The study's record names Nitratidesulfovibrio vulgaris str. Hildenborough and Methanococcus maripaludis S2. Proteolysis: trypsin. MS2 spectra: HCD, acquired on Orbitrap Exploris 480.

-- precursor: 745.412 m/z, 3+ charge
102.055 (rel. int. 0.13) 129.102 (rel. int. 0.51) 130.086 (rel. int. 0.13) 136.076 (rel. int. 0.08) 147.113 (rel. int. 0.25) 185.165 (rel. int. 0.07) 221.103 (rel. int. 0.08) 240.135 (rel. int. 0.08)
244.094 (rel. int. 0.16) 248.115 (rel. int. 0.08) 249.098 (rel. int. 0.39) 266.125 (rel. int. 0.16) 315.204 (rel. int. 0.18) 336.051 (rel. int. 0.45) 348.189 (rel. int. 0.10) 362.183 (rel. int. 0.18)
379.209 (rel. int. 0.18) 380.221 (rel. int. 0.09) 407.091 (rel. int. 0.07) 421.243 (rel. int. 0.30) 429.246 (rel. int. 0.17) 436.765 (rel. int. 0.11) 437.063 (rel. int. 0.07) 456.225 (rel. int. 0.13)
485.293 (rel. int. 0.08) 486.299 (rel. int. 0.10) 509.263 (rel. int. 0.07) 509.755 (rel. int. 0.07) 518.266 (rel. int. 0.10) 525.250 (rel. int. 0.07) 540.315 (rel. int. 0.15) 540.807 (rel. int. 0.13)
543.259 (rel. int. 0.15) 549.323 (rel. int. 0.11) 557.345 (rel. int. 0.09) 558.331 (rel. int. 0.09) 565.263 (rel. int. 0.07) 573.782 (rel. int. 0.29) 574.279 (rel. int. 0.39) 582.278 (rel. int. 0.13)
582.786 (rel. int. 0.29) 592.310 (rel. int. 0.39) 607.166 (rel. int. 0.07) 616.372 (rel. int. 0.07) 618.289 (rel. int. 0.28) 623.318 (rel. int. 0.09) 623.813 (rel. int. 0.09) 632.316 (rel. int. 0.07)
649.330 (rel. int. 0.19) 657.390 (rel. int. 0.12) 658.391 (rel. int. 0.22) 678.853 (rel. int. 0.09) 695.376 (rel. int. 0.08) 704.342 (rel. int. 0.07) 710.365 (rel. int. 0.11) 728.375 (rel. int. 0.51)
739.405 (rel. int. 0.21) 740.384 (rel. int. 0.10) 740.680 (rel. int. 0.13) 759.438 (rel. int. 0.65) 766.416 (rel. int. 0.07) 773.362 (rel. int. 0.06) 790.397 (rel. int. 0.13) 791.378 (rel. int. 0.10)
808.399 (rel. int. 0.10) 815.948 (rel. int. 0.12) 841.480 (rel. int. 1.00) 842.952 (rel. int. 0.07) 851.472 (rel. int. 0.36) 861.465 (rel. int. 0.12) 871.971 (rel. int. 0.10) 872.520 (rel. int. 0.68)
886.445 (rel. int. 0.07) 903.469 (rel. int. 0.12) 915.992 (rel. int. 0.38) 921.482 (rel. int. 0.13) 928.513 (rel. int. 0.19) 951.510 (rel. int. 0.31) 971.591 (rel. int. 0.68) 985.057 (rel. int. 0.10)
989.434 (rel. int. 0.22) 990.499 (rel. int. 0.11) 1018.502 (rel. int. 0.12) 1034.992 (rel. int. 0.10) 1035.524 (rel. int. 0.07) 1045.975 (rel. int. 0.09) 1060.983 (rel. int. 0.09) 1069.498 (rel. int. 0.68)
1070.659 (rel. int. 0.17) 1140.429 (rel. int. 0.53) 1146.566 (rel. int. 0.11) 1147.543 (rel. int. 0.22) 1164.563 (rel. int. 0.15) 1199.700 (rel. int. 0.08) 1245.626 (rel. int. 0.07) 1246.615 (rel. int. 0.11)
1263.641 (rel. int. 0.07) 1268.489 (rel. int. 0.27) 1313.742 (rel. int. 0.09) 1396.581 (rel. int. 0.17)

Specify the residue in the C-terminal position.
Lysine (K)

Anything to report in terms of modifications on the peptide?
Negative.

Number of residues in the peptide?
Its length is 20 residues.

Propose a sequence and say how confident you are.
QHILNDSLNEVVITTKNPAK
Assignment confidence: 0.99

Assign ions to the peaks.
E immonium 102.055 | y1-H2O 129.102 | y1-NH3 130.086 | y1 147.113 | internal-NE 244.094 | b2-H2O 248.115 | b2-NH3 249.098 | b2 266.125 | y3 315.204 | b3-NH3 362.183 | b3 379.209 | y7²⁺ 380.221 | y4 429.246 | y8²⁺ 436.765 | y9²⁺ 486.299 | b9-H2O²⁺ 509.263 | b9-NH3²⁺ 509.755 | b9²⁺ 518.266 | y5-NH3 540.315 | y5 557.345 | b10-H2O²⁺ 573.782 | b10-NH3²⁺ 574.279 | b10²⁺ 582.786 | b11-H2O²⁺ 623.318 | b11-NH3²⁺ 623.813 | b11²⁺ 632.316 | y6 658.391 | b6-NH3 704.342 | precursor-H2O³⁺ 739.405 | y7 759.438 | b7 808.399 | y16²⁺ 871.971 | y8 872.520 | b8-H2O 903.469 | b8 921.482 | y17²⁺ 928.513 | b17-H2O²⁺ 951.510 | y9 971.591 | y18²⁺ 985.057 | b9-NH3 1018.502 | b9 1035.524 | y10 1070.659 | b10-H2O 1146.566 | b10-NH3 1147.543 | b10 1164.563 | y11 1199.700 | b11-H2O 1245.626 | b11-NH3 1246.615 | b11 1263.641 | y12 1313.742

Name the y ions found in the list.
y1, y3, y4, y5, y6, y7, y8, y9, y10, y11, y12, y16, y17 and y18.